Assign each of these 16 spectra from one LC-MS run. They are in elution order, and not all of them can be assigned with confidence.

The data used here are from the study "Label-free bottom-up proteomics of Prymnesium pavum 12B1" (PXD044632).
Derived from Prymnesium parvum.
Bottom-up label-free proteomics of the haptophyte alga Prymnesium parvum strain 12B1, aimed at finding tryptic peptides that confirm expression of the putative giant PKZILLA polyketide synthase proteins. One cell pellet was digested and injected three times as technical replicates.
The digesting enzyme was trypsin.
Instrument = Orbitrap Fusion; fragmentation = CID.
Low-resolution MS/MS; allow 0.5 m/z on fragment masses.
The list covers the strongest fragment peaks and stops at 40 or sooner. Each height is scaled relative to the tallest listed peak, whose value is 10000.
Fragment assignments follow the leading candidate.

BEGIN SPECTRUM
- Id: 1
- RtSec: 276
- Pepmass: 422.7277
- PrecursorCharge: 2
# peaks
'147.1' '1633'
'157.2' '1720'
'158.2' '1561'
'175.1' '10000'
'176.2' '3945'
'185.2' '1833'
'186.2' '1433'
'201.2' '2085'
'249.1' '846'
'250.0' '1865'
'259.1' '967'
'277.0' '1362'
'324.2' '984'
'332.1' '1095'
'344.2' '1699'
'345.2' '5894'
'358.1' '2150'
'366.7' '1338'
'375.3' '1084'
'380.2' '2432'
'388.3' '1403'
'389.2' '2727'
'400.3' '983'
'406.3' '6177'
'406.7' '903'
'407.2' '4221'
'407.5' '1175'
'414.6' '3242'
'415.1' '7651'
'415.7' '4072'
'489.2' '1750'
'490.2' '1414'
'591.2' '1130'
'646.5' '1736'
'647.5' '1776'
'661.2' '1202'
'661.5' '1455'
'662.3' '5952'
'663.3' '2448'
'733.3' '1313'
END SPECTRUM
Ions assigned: no assignments
Potential peptides: unknown
Observed mass: 843.441 Da

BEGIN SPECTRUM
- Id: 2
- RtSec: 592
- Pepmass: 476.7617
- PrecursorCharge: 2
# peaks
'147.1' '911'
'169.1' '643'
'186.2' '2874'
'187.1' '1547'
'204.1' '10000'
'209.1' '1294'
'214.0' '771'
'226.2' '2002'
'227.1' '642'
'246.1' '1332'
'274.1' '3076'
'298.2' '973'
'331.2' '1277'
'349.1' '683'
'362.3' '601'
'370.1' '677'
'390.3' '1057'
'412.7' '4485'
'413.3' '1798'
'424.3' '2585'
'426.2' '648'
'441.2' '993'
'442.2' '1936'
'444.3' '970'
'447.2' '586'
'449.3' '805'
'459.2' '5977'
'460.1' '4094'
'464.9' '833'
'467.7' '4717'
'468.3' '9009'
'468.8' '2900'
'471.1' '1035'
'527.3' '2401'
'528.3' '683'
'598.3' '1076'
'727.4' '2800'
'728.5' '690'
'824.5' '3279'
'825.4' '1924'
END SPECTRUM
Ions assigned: b2-NH3 at 209.1, b2 at 226.2, y8²⁺ at 412.7, b4 at 426.2, precursor-H2O²⁺ at 467.7, y5 at 527.3, y5+i at 528.3, y6 at 598.3, y7 at 727.4, y7+i at 728.5, y8 at 824.5, y8+i at 825.4
Potential peptides:
1. KPEAPASPR [likely]
Observed mass: 951.509 Da

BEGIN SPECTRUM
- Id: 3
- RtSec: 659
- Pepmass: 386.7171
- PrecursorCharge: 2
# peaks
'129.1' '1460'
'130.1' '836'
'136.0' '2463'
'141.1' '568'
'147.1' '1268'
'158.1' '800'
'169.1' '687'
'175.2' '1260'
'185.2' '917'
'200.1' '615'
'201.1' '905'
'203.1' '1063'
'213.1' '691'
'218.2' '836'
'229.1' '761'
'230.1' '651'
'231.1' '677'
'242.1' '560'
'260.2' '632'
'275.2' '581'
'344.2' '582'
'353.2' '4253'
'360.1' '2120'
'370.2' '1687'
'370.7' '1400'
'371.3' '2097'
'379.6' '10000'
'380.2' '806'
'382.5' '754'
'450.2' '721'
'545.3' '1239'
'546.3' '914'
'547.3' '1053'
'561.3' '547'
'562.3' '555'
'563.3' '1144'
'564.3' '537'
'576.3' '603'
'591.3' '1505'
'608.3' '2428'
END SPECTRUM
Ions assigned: y1-H2O at 129.1, y1 at 147.1, y2 at 275.2, b4-NH3 at 353.2, b4 at 370.2, y6 at 547.3, b7-H2O at 608.3
Potential peptides:
1. KPGSAGQK [possible]
Observed mass: 771.420 Da

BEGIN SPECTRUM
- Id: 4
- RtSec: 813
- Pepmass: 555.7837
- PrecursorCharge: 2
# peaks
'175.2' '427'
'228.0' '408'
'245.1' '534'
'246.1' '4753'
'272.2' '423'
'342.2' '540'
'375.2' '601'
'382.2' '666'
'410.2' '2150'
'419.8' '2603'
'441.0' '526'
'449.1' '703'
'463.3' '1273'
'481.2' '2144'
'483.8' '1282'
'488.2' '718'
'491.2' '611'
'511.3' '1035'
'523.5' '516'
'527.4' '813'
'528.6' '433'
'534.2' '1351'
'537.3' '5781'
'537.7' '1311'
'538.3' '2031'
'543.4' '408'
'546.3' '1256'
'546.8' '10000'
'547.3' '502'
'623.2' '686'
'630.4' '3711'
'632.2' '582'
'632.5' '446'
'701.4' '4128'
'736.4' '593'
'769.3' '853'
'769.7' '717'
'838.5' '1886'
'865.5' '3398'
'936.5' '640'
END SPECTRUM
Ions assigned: y1 at 175.2, y2-H2O at 228.0, y2 at 246.1, y5 at 491.2, y11²⁺ at 527.4, precursor-H2O²⁺ at 546.8, b10 at 865.5, b11 at 936.5
Potential peptides:
1. GHASLPGASSAR [unlikely]
Observed mass: 1109.553 Da

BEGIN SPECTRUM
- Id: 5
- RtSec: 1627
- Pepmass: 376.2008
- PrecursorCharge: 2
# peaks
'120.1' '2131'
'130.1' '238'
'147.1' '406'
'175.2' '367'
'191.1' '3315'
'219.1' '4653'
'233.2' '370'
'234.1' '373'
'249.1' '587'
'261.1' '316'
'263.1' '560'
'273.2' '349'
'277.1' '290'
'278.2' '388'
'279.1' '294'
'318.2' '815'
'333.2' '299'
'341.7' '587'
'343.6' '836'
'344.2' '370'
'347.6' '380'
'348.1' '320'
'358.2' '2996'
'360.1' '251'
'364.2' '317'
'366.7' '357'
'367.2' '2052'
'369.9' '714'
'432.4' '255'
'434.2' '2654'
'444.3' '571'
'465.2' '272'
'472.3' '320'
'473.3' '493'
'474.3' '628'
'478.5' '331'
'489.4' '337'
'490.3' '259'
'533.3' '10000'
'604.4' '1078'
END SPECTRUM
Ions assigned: y1-NH3 at 130.1, y1 at 147.1, a2 at 191.1, b2 at 219.1, b3 at 318.2, y3 at 333.2, precursor-H2O²⁺ at 367.2, y4 at 434.2, b5-H2O at 472.3, b5 at 490.3, y5 at 533.3, y6 at 604.4
Potential peptides:
1. FAVTADK [probable]
Theoretical neutral mass: 750.3912 Da
From protein: DOMON domain-containing protein (AB1Y20_015661, A0AB34K0V8)
Observed mass: 750.387 Da

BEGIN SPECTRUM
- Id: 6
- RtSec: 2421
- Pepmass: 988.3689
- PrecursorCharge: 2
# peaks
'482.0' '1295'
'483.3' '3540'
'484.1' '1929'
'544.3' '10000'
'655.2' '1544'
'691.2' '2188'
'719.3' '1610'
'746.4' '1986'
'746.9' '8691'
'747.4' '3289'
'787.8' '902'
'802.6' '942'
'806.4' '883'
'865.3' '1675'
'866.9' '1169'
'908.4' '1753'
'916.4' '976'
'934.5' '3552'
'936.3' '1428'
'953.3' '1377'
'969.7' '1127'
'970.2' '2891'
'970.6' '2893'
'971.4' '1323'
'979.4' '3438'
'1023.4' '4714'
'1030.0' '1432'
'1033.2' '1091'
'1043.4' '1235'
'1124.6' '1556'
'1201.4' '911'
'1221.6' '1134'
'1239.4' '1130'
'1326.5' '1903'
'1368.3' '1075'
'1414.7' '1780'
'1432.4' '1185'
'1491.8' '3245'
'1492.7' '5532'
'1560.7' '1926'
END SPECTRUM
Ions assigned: no assignments
Potential peptides: no confident match
Observed mass: 1974.723 Da

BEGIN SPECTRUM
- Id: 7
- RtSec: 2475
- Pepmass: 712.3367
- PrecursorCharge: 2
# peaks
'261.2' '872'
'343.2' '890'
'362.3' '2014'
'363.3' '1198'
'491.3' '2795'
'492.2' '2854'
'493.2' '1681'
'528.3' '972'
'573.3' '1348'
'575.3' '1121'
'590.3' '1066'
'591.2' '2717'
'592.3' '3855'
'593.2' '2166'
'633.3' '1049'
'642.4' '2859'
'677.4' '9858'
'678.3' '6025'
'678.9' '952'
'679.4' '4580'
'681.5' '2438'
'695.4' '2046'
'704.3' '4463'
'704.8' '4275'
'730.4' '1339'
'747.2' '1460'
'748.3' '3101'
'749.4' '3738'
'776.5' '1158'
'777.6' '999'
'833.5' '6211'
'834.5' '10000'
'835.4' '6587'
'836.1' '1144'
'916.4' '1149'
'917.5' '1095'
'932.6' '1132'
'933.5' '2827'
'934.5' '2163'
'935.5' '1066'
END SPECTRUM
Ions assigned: b3 at 362.3, b5-NH3 at 573.3, y10²⁺ at 575.3, b5 at 590.3, y5 at 591.2, b7 at 833.5, y7 at 834.5, y7+i at 835.4
Potential peptides:
1. (pyro)-QYSMPRSRSNSK [possible]
Observed mass: 1422.659 Da

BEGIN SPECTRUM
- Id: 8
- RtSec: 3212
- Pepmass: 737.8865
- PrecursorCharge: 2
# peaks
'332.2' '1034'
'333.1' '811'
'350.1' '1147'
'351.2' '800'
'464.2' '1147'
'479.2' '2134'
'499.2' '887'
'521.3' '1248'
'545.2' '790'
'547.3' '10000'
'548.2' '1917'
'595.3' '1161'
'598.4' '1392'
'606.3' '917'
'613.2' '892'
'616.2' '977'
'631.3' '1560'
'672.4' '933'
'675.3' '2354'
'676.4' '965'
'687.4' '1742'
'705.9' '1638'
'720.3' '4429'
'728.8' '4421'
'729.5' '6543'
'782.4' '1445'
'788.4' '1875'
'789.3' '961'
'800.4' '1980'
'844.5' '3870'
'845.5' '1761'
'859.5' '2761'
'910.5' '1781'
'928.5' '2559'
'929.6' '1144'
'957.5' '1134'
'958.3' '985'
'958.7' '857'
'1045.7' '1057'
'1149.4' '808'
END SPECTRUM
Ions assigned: y5 at 545.2, b6-H2O or y6-H2O at 598.4, b6 or y6 at 616.2, y7 at 687.4, precursor-H2O²⁺ at 728.8, b8 at 788.4, b8+i at 789.3, y9 or b9 at 859.5, y10-H2O at 928.5, y10-H2O+i at 929.6
Potential peptides:
1. LAQSESTAAADALVK [possible]
Observed mass: 1473.758 Da

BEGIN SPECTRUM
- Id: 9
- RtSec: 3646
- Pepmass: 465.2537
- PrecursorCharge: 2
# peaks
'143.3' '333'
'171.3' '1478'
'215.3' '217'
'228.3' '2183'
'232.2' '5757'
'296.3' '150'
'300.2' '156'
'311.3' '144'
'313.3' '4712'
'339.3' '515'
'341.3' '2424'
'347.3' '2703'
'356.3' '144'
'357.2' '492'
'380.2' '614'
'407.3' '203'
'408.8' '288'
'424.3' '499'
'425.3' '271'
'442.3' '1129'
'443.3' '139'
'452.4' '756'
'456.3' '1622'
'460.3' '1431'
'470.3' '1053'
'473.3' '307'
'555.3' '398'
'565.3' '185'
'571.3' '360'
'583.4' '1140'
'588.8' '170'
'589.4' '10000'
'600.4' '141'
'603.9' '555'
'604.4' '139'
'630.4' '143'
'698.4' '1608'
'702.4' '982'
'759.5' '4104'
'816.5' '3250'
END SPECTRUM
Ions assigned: a2 at 143.3, b2 at 171.3, y2-NH3 at 215.3, b3 at 228.3, y2 at 232.2, a4 at 313.3, b4 at 341.3, y3 at 347.3, y7²⁺ at 380.2, y8²⁺ at 408.8, y4-H2O or a5 at 442.3, b5-H2O at 452.4, precursor-H2O²⁺ at 456.3, y4 at 460.3, b5 at 470.3, a6 at 555.3, y5-H2O at 571.3, b6 at 583.4, y5 at 589.4, b7 at 698.4, y6 at 702.4, y7 at 759.5, y8 at 816.5
Potential peptides:
1. LGGLELDGR [probable]
2. GLGIELDGR [unlikely]
The evidence is split between these peptides.
Theoretical neutral mass: 928.4978 Da
Observed mass: 928.493 Da

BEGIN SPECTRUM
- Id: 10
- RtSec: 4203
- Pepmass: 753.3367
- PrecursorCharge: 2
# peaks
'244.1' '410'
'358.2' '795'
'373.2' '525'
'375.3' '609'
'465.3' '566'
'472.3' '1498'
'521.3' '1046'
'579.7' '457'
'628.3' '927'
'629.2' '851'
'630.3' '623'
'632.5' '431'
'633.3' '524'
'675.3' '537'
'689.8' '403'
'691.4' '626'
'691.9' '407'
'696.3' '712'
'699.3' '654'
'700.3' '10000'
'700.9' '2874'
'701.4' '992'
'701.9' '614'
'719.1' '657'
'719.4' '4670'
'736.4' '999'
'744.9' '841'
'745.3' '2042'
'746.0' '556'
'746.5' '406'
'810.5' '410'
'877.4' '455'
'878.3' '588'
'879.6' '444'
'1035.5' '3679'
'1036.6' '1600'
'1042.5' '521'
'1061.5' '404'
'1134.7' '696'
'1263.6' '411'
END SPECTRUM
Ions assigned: no assignments
Potential peptides: no reliable match
Observed mass: 1504.659 Da

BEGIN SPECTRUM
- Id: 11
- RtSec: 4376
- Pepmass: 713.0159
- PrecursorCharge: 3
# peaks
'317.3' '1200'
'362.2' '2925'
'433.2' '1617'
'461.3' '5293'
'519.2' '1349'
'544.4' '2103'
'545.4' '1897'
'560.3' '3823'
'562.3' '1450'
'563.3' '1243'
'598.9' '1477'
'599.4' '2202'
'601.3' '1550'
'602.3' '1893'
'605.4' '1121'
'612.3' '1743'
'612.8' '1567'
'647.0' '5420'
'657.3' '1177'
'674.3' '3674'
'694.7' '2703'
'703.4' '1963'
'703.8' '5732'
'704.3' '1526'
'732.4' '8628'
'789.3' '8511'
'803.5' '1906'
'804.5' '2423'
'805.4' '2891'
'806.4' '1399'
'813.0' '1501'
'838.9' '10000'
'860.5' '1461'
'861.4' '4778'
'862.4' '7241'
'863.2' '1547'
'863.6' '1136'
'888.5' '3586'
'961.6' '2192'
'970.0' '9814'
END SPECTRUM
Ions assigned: b3 at 362.2, a4 at 433.2, b4 at 461.3, b5 at 560.3, y17³⁺ at 647.0, b6-NH3 at 657.3, b6 at 674.3, y13²⁺ at 732.4, y14²⁺ at 789.3, y15²⁺ at 838.9, y16²⁺ at 888.5, y17²⁺ at 970.0
Potential peptides:
1. VVYVVNPDNPSGTWHPAER [probable]
Theoretical neutral mass: 2136.0389 Da
From protein: Aminotransferase class I/classII large domain-containing protein (AB1Y20_015718, A0AB34JYK1)
Observed mass: 2136.026 Da

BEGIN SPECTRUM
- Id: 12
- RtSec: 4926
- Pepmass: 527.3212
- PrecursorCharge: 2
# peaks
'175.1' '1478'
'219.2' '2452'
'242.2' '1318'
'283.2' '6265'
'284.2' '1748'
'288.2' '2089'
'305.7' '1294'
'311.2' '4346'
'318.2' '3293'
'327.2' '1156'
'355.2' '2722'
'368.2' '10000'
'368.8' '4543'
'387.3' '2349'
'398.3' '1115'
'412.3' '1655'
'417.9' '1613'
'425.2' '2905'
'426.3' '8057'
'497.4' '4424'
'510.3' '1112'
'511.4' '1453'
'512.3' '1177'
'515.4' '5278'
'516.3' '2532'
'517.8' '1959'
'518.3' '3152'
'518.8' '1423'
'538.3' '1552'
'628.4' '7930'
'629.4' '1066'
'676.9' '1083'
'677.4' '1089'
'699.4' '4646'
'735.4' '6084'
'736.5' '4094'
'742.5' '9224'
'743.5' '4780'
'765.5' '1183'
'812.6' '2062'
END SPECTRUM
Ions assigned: y1 at 175.1, b3 at 242.2, a4 at 327.2, b4 at 355.2, b5 at 426.3, precursor-H2O²⁺ at 518.3, y6 at 628.4, y6+i at 629.4, y7 at 699.4, y8 at 812.6
Potential peptides:
1. AGILAVPGISR [likely]
Observed mass: 1052.628 Da

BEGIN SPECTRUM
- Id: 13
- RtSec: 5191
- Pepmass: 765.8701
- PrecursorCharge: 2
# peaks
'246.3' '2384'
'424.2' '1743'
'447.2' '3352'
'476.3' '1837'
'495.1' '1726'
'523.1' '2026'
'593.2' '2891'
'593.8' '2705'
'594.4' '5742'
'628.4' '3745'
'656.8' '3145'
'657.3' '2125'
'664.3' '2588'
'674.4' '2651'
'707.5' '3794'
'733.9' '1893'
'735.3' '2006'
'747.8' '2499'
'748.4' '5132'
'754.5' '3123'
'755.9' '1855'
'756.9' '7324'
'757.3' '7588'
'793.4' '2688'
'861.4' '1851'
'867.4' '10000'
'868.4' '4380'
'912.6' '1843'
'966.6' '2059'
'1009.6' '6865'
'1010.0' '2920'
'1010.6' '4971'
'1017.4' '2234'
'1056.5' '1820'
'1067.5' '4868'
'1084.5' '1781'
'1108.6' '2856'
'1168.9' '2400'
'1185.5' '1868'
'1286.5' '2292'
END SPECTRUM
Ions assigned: y5 at 447.2, y6 at 594.4, y12²⁺ at 628.4, y13²⁺ at 656.8, b7 at 664.3, y7 at 707.5, precursor-H2O²⁺ at 757.3, y8 at 867.4, y8+i at 868.4, y9 at 966.6, a10 at 1056.5, y10 at 1067.5, b10 at 1084.5
Potential peptides:
1. AFGSTTVC(cam)IFGGASR [confident]
Theoretical neutral mass: 1529.7297 Da
From protein: RNA helicase (AB1Y20_017704, A0AB34JP82)
Observed mass: 1529.726 Da

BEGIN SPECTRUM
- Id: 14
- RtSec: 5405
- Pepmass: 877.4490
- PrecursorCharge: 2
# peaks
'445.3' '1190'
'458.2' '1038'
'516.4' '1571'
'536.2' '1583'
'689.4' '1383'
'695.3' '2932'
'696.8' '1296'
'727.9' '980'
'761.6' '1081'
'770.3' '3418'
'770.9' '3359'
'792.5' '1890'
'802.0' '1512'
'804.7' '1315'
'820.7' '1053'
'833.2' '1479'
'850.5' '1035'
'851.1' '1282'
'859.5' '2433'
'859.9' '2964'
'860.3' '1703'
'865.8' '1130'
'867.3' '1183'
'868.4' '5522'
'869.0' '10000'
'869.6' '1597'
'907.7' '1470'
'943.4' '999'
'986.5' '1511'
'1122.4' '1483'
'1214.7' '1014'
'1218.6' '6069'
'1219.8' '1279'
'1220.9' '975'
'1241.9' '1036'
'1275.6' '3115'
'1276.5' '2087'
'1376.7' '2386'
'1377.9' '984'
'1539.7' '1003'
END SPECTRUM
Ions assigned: no assignments
Potential peptides: unknown
Observed mass: 1752.883 Da

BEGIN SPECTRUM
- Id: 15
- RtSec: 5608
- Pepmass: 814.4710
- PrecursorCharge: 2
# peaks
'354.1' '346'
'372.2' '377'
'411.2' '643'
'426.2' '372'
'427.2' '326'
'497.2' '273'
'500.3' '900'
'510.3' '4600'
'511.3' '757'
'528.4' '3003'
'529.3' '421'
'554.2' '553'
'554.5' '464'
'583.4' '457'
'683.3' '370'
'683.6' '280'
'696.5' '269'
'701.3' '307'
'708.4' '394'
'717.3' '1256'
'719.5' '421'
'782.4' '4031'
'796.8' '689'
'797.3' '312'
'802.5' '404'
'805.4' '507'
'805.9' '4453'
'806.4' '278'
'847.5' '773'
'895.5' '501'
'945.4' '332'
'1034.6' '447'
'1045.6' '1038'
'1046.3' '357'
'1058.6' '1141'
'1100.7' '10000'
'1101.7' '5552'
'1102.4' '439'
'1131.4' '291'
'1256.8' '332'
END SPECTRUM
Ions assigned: b5-H2O at 354.1, b5 at 372.2, b6-H2O at 411.2, a7 at 500.3, b7-H2O at 510.3, b7-H2O+i at 511.3, b7 at 528.4, b7+i at 529.3, b9 at 696.5, y6-NH3 at 717.3, b10 at 797.3, precursor-H2O²⁺ at 805.9, y10 at 1100.7, y10+i at 1101.7, y12 at 1256.8
Potential peptides:
1. GVSGAGVPATPVVLLYK [possible]
Observed mass: 1626.927 Da

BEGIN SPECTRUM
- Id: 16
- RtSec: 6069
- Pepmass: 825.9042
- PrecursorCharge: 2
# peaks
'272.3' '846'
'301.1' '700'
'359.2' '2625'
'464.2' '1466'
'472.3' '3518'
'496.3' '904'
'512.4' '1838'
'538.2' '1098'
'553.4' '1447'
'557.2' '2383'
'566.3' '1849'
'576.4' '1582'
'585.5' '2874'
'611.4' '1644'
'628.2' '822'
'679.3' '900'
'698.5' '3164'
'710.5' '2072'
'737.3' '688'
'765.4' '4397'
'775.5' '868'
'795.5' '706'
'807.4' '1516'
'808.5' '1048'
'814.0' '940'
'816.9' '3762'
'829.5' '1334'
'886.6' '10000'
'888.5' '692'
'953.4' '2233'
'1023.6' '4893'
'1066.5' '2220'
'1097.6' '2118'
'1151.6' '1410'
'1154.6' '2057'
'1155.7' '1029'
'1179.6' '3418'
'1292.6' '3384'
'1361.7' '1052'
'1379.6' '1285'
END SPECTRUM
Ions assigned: no assignments
Potential peptides: no peptide assigned
Observed mass: 1649.794 Da